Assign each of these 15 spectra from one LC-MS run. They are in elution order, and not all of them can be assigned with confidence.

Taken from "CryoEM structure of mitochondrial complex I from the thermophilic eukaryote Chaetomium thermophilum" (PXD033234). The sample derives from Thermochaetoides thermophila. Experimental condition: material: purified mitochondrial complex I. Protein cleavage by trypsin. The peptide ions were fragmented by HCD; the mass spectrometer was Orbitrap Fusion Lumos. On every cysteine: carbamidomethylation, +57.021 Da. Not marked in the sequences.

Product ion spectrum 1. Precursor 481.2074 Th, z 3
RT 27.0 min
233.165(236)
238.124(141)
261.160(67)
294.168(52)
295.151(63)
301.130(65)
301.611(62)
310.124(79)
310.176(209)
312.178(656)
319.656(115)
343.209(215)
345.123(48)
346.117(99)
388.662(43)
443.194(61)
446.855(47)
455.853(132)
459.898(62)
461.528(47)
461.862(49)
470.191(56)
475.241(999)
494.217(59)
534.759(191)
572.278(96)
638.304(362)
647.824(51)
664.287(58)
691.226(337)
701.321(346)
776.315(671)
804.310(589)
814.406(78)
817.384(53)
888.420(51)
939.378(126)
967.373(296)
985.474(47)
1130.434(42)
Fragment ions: 312.178: y2 | 475.241: y3 | 238.124: y3^2 | 638.304: y4 | 319.656: y4^2 | 494.217: y7^2 | 664.287: y10^2 | 443.194: y10^3 | 691.226: b6 | 804.310: b7 | 967.373: b8 | 1130.434: b9 | 294.168: y2-H2O | 295.151: y2-NH3 | 776.315: a7 | 939.378: a8 | 301.130: YH internal
Best hit: NPQDPDIYYHR with an aluminium ion in place of three protons (+23.958 Da); the site is not settled, probable, 90%

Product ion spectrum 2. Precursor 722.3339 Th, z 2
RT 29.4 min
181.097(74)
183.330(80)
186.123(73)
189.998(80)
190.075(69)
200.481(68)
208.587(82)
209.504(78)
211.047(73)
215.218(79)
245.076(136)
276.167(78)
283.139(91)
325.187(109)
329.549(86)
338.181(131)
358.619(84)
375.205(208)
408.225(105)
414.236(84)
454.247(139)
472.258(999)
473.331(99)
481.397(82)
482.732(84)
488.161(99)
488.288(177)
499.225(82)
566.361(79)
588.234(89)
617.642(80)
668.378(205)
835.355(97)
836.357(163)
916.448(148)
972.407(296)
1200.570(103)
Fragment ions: 375.205: y3 | 472.258: y4 | 668.378: y6 | 245.076: b2 | 488.161: b4 | 972.407: b8 | 454.247: y4-H2O
Best hit: DENECKPVPPMK, probable, 90%
Precursor mass error: -0.1 ppm; Intensity explained: 43%; Bonds covered: 5 of 11

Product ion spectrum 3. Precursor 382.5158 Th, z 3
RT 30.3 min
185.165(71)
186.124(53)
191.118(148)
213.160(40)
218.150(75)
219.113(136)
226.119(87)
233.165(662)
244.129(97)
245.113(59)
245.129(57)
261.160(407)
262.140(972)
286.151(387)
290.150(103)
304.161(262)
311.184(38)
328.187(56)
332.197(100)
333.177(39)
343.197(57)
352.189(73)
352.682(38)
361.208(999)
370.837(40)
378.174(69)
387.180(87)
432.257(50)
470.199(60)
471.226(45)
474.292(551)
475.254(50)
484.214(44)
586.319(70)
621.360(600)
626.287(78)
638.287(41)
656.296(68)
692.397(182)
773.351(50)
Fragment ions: -
Best hit: no reliable match

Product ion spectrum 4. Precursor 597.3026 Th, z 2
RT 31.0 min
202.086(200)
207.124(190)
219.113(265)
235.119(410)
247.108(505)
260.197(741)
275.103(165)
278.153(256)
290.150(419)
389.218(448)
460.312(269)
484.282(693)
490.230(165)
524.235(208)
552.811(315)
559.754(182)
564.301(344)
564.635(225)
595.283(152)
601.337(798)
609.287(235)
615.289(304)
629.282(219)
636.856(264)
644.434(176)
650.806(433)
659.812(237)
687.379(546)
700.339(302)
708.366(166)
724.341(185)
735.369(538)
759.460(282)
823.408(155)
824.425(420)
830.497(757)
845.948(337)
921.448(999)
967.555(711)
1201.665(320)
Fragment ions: 278.153: y2 | 735.369: y6 | 921.448: y7
Best hit: GSKWTDQIMK, likely, 65%; else none of these, unlikely, 35%

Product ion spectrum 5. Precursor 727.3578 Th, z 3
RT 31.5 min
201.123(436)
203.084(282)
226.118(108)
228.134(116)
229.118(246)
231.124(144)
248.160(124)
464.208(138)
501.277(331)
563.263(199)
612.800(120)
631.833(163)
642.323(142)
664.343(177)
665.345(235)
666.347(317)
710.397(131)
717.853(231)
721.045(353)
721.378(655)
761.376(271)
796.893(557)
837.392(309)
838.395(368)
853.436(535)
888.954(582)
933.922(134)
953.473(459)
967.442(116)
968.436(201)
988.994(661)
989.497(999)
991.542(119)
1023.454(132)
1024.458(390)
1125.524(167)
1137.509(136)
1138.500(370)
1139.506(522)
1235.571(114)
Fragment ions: 991.542: y8 | 631.833: y10^2 | 717.853: y12^2 | 761.376: y13^2 | 796.893: y14^2 | 853.436: y15^2 | 888.954: y16^2 | 953.473: y17^2 | 988.994: y18^2 | 203.084: b2 | 989.497: y18^2 M+1
Best hit: AMAEALASGDRDTINKICSR at M+1, probable, 90%
Intensity explained: 41%; Bonds covered: 9 of 19

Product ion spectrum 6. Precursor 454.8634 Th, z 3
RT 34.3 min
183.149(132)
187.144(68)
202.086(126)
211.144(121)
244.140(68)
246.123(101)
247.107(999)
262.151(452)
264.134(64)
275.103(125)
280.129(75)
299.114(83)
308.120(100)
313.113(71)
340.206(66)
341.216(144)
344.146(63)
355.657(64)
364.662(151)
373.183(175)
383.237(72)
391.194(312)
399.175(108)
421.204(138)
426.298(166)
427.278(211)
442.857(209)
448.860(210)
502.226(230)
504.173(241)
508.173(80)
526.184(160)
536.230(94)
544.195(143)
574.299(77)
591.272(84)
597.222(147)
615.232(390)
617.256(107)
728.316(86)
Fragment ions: 262.151: y2 | 391.194: y3 | 544.195: y4 | 615.232: y5 | 308.120: y5^2 | 728.316: y6 | 364.662: y6^2 | 421.204: y7^2 | 536.230: y9^2 | 244.140: y2-H2O | 373.183: y3-H2O | 526.184: y4-H2O | 597.222: y5-H2O | 299.114: y5-H2O^2 | 355.657: y6-H2O^2 | 275.103: b2-NH3 | 504.173: b4-H2O | 617.256: b5-H2O | 264.134: a2 | 448.860: p-H2O^3 | 344.146: DDI internal
Best hit: QYDDILAEESR plus an aluminium ion in place of three protons (+23.958 Da), site not determined, probable, 90%

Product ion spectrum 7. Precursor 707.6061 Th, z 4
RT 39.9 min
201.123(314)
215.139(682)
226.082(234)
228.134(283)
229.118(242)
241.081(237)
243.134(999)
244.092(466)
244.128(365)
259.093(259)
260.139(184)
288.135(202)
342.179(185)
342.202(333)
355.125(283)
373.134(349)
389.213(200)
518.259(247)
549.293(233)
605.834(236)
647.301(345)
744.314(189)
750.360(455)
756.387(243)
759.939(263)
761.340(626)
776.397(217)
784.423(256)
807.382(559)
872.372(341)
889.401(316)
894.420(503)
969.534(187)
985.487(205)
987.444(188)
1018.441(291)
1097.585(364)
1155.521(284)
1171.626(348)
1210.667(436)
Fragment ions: 389.213: y3 | 518.259: y4 | 647.301: y5 | 761.340: y6 | 889.401: y7 | 1018.441: y8 | 243.134: b2 | 342.202: b3 | 1097.585: b9 | 549.293: b9^2 | 1210.667: b10 | 605.834: b10^2 | 744.314: y6-NH3 | 872.372: y7-NH3 | 215.139: a2 | 201.123: EV-CO internal | 226.082: NE-H2O internal | 228.134: IN internal | 229.118: EV internal | 241.081: EE-H2O internal | 244.092: NE internal | 259.093: EE internal | 355.125: NEE-H2O internal | 373.134: NEE internal
Best hit: LEVIKEQQELINEELEQNEENQK at M+1, probable, 90%
Intensity explained: 65%; Bonds covered: 10 of 22

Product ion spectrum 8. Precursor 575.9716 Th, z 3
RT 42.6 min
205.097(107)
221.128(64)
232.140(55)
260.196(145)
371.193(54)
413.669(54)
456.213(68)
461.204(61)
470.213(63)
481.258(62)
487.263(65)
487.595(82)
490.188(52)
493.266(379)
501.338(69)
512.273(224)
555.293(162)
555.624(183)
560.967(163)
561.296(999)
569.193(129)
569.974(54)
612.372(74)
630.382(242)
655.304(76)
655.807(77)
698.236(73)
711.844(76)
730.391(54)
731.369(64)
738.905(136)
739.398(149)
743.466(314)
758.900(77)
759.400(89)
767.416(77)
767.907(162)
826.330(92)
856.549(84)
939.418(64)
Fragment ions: 260.196: y2 | 501.338: y4 | 630.382: y5 | 743.466: y6 | 856.549: y7 | 739.398: y12^2 | 493.266: y12^3 | 612.372: y5-H2O | 730.391: y12-H2O^2 | 221.128: a2 | 569.974: p-H2O^3 | 371.193: IEQ internal
Best hit: FTPENEKIIEQILK and an aluminium ion in place of three protons (+23.958 Da), position not fixed by the fragments, possible, 40%; else none of these, possible, 60%

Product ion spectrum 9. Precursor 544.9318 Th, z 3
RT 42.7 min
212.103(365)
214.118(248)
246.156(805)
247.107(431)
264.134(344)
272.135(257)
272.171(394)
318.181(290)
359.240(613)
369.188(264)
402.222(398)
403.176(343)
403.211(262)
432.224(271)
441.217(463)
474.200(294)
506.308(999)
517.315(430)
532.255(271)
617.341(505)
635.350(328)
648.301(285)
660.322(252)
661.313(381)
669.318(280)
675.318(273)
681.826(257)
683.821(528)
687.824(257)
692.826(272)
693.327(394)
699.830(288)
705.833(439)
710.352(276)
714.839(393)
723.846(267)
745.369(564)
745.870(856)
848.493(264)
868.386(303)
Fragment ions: 246.156: y2 | 359.240: y3 | 506.308: y4 | 635.350: y5 | 318.181: y5^2 | 681.826: y12^2 | 214.118: b3 | 617.341: y5-H2O
Best hit: AAAGDSVLSTTEFLAR with an aluminium ion in place of three protons (+23.958 Da) (unlocalised), possible, 40%; else none of these, possible, 60%

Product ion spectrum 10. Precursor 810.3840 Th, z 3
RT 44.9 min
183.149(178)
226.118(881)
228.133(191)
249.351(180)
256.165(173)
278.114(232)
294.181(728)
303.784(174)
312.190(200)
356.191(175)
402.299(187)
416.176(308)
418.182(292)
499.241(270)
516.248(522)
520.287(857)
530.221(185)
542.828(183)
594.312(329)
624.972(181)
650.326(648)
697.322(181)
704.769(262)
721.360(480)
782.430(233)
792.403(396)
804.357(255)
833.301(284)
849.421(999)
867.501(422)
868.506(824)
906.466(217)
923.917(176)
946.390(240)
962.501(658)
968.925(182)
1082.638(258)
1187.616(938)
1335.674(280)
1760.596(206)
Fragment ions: 650.326: y6 | 721.360: y7 | 792.403: y8 | 849.421: y9 | 962.501: y10 | 1187.616: y12 | 594.312: y12^2 | 833.301: b8-NH3 | 946.390: b9-NH3
Best hit: QADGSYNNIMFPQLGAAGSPYAR at M+1, probable, 90%
Intensity explained: 34%; Bonds covered: 6 of 22

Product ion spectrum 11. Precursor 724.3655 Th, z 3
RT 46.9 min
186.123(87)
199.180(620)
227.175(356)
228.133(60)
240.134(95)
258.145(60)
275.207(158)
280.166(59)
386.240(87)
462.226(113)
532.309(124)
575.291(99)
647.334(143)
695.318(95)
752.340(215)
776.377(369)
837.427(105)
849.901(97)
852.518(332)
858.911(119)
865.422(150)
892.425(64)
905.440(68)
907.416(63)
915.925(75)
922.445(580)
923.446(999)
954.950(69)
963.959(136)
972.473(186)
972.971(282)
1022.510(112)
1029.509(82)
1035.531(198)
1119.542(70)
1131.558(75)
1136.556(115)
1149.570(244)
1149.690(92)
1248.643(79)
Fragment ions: 275.207: y2 | 532.309: y4 | 647.334: y5 | 776.377: y6 | 923.446: y7 | 462.226: y7^2 | 1022.510: y8 | 1136.556: y9 | 858.911: y15^2 | 1029.509: y18^2 | 227.175: b2 | 695.318: b6 | 752.340: b7 | 865.422: b8 | 922.445: b9 | 1035.531: b10 | 1149.570: b11 | 1248.643: b12 | 386.240: y3-H2O | 258.145: y4-NH3^2 | 905.440: y7-H2O | 849.901: y15-H2O^2 | 907.416: y16-H2O^2 | 963.959: y17-H2O^2 | 1131.558: b11-H2O | 199.180: a2 | 837.427: a8 | 228.133: LN internal
Best hit: LLLDSEGLGLNVFEDQEKK + an aluminium ion in place of three protons (+23.958 Da) (site open), probable, 90%

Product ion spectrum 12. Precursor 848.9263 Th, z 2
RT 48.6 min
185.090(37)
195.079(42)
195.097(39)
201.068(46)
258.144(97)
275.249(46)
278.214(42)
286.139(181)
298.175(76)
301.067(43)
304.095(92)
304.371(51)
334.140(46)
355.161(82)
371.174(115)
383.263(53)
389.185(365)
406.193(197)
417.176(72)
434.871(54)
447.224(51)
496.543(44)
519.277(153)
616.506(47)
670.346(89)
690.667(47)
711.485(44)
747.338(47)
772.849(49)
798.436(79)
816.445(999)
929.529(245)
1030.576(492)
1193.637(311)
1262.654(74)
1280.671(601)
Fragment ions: 406.193: y4 | 519.277: y5 | 816.445: y8 | 929.529: y9 | 1030.576: y10 | 1193.637: y11 | 1280.671: y12 | 304.095: b3 | 417.176: b4 | 798.436: y8-H2O | 1262.654: y12-H2O | 389.185: a4 | 185.090: PS internal | 258.144: GIS internal | 286.139: N(deam)GI internal | 298.175: LPS internal
Best hit: MN(deam)GISYTLPSLLSGDK, probable, 90%
Precursor mass error: -0.5 ppm; Intensity explained: 79%; Bonds covered: 8 of 15

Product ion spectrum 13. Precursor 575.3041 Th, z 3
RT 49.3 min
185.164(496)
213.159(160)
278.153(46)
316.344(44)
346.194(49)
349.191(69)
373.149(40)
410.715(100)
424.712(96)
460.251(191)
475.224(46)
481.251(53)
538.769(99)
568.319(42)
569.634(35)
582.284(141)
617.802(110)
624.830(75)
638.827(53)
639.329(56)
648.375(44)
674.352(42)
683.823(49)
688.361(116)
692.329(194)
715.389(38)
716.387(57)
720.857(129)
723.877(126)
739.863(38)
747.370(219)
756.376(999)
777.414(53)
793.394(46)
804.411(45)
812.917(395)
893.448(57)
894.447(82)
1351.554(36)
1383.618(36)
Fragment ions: 278.153: y2 | 349.191: y3 | 648.375: y6 | 777.414: y7 | 720.857: y13^2 | 756.376: y14^2 | 812.917: y15^2 | 213.159: b2 | 747.370: y14-H2O^2 | 804.411: y15-NH3^2 | 185.164: a2
Best hit: VIAGQLVEVESLVAMK and a calcium ion in place of two protons (+37.947 Da), position not fixed by the fragments, possible, 40%; else none of these, possible, 60%

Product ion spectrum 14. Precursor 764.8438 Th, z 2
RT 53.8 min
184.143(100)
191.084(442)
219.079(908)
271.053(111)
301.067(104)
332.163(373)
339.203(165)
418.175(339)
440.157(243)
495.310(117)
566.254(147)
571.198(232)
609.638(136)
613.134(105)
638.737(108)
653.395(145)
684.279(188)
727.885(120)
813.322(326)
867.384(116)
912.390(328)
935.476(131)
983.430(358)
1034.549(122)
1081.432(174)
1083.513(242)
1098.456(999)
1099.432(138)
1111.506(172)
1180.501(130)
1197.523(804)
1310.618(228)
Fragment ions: 418.175: y4 | 813.322: y7 | 912.390: y8 | 983.430: y9 | 1098.456: y10 | 1197.523: y11 | 1310.618: y12 | 219.079: b2 | 332.163: b3 | 867.384: b8 | 1111.506: b10 | 1081.432: y10-NH3 | 1180.501: y11-NH3 | 191.084: a2 | 1083.513: a10
Best hit: SMIVDAVELMPGMN + a sodium ion in place of a proton (+21.982 Da) (site open), probable, 90%

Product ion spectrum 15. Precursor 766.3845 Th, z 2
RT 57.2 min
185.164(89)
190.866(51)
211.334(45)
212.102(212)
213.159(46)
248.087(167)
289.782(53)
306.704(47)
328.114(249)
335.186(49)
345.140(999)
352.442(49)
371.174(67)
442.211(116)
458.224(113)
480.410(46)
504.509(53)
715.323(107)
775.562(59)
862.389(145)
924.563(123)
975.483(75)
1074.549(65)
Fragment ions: 248.087: y2 | 345.140: y3 | 458.224: y4 | 213.159: b2 | 1074.549: b9 | 328.114: y3-NH3 | 185.164: a2 | 212.102: PN internal | 371.174: PLC internal | 442.211: PLCA internal | 715.323: PLCASW internal
Best hit: VIPLCASWFLPND, probable, 90%
Precursor mass error: +0.2 ppm; Intensity explained: 74%; Bonds covered: 4 of 12